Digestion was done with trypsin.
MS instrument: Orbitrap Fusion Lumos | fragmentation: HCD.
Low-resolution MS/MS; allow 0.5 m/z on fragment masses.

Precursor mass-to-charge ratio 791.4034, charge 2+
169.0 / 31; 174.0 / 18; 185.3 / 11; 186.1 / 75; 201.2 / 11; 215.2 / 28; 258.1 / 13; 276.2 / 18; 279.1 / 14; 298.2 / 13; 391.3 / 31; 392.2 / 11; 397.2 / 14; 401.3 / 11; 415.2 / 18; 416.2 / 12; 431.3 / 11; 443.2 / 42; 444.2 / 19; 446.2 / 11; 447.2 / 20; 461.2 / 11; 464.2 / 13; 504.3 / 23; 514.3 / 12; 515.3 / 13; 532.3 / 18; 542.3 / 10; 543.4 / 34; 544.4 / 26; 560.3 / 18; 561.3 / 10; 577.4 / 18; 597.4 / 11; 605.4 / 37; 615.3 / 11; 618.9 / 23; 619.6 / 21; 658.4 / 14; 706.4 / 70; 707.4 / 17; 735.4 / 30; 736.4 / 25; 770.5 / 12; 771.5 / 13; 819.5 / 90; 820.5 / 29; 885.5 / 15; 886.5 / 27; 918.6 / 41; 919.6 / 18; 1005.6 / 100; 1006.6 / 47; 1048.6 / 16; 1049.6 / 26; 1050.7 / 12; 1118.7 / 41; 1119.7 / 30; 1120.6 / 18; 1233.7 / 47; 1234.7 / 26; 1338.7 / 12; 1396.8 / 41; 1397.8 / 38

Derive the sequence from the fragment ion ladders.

Precursor: m/z 791.4034; charge: 2+; neutral mass: 1580.792 Da.

Series: y; read from: C-terminus; start: water plus a proton (19.018):
y2 276.2: +257.2 = perhaps A + W, or E + K/Q, or R + T (order unknown)
y3 391.3: +115.1 = D
y4 504.3: +113.0 = L/I
y5 605.4: +101.1 = T
y6 706.4: +101.0 = T
y7 819.5: +113.1 = L/I
y8 918.6: +99.1 = V
y9 1005.6: +87.0 = S
y10 1118.7: +113.1 = L/I
y11 1233.7: +115.0 = D
y12 1396.8: +163.1 = Y
End of the y ladder to MH+: 185.0 = perhaps A + N, or G + K/Q (order unknown)

b series, read from the N-terminus, beginning at a proton (1.007):
b2 186.1: +185.1 = perhaps A + N, or G + K/Q (order unknown)
b4 464.2: +278.1 = perhaps D + Y, or F + M, or M + M(+15.99) (order unknown)
b5 577.4: +113.2 = L/I

From these steps alone: [185.1 Da]YDLSVLTTLD[257.2 Da]. I and L are not distinguished.

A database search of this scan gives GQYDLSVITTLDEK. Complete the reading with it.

GQ accounts for the 185.1 gap (calc. 185.080).
EK accounts for the 257.2 gap (calc. 257.138).
Total: 1580.793 Da calculated, 1580.792 Da from the precursor.

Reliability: 99%
Peaks accounted for: 1005.6 y9; 819.5 y7; 186.1 b2; 706.4 y6; 1006.6 y9 13C; 1233.7 y11; 1118.7 y10; 1396.8 y12; 918.6 y8; 1397.8 y12 13C; 605.4 y5; 391.3 y3; 169.0 b2-17; 1119.7 y10 13C; 820.5 y7 13C; 1234.7 y11 13C; 504.3 y4; 447.2 b4-17; 276.2 y2; 919.6 y8 13C; 577.4 b5; 707.4 y6 13C; 258.1 y2-18; 464.2 b4; 446.2 b4-18; 392.2 y3 13C